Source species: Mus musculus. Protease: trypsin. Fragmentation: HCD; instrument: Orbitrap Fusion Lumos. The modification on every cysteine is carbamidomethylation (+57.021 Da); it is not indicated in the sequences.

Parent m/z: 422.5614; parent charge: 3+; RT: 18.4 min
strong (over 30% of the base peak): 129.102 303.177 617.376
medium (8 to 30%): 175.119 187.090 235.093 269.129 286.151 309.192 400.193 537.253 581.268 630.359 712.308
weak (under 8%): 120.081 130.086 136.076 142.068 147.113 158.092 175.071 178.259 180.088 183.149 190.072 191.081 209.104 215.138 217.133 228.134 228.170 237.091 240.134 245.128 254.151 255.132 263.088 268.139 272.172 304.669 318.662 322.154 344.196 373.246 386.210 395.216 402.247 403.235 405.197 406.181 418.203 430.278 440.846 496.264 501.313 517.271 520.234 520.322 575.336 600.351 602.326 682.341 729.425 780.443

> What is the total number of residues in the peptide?
11 residues in total.

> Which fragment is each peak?
158.092: y1-NH3
175.119: y1
268.139: b3-NH3
269.129: b5++
318.662: b6++
386.210: y3-NH3
400.193: b4
403.235: y3
517.271: y4
520.234: b5-NH3
537.253: b5
630.359: y5
729.425: y6

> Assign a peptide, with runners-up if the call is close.
RGADHVLNLDR - very high

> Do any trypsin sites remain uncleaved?
1 skipped, after R1.

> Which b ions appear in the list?
b4, b5 and b6.